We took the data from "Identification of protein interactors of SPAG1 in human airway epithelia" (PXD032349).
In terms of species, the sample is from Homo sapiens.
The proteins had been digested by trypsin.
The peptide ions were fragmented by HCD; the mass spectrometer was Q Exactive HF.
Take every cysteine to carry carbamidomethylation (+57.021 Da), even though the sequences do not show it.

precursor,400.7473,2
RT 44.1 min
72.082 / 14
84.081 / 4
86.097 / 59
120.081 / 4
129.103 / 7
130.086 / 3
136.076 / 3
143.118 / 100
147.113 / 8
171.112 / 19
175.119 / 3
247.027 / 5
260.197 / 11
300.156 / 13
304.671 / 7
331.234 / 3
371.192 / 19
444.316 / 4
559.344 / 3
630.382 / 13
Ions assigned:
| m/z | ion |
|---|---|
| 147.11 | y_1 |
| 260.20 | y_2 |
| 331.23 | y_3 |
| 444.32 | y_4 |
| 559.34 | y_5 |
| 630.38 | y_6 |
| 171.11 | b_2 |
| 129.10 | y_1-H2O |
| 130.09 | y_1-NH3 |
| 143.12 | a_2 |
| 300.16 | internal LAD |
| 371.19 | internal ADLA |
| 84.08 | imm K-NH3 |
| 86.10 | imm L/I |
Sequence: GLADLAIK (99%)
Calculated mass: 799.4804 Da
Precursor mass error: -0.4 ppm
Explained intensity: 88%
Backbone bonds with an ion: 6 of 7
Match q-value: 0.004
From protein: Polyunsaturated fatty acid lipoxygenase ALOX15 (ALOX15, P16050)
Protein positions: 181-188
Protein's organism: Homo sapiens
Residues whose order the peaks leave open: G1-L2